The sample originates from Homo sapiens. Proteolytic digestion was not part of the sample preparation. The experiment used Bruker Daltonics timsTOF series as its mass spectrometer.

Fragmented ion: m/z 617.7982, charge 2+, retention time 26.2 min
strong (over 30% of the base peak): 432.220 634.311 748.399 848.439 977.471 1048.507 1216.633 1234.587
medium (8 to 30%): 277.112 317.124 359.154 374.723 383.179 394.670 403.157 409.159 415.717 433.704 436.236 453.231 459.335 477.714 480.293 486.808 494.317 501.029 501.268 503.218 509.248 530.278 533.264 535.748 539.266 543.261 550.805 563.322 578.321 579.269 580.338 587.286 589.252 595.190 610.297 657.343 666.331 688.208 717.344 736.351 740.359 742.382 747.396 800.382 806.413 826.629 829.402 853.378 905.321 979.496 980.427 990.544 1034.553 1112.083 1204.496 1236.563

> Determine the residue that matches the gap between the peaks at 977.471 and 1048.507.
The spacing of 71.036 matches alanine (A), whose residue mass is 71.037.

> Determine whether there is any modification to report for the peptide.
No, nothing to report.

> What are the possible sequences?
  GEAETITTHYL - 99%

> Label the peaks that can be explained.
415.717 y7-H2O 2+
432.220 y3
503.218 int. TTHY
533.264 y4
634.311 y5
747.396 y6
848.439 y7
977.471 y8
1048.507 y9
1234.587 precursor

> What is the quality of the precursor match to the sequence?
Since the calculated m/z is 617.8011, the error works out to -4.8 ppm.